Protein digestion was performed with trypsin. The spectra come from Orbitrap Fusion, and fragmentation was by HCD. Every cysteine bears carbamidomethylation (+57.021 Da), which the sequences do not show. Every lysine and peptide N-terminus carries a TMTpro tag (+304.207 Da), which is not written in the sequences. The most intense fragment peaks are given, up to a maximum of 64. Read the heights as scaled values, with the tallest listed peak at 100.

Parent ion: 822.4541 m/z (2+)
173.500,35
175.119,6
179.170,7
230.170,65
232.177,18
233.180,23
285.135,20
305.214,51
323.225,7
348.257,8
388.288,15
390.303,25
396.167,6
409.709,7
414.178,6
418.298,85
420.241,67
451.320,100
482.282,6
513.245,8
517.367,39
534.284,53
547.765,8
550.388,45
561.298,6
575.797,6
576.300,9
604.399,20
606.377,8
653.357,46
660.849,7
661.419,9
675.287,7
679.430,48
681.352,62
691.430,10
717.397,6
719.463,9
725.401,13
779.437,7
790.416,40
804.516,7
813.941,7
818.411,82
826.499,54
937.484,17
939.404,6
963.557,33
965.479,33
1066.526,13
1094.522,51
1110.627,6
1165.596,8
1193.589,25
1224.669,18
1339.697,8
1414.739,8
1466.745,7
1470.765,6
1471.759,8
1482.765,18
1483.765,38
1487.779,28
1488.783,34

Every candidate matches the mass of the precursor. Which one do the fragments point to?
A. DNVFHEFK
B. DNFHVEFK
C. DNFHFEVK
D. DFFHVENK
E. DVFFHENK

Answer: C
Matches among the b and y ions: 6 for A, 12 for B, 17 for C, 4 for D and 4 for E.

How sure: 0.99
Marked peaks: 285.14 -> internal FH, 305.21 -> tag ion, 396.17 -> internal HFE-H2O, 409.71 -> b4^2+, 414.18 -> internal HFE, 420.24 -> b1, 451.32 -> y1, 482.28 -> y5^2+, 513.25 -> internal HFEV, 534.28 -> b2, 547.77 -> b6^2+, 550.39 -> y2, 653.36 -> a3, 661.42 -> y3-H2O, 679.43 -> y3, 681.35 -> b3, 790.42 -> a4, 813.94 -> p-NH3^2+, 818.41 -> b4, 826.50 -> y4, 937.48 -> a5, 963.56 -> y5, 965.48 -> b5, 1066.53 -> a6, 1094.52 -> b6, 1110.63 -> y6, 1165.60 -> a7, 1193.59 -> b7, 1224.67 -> y7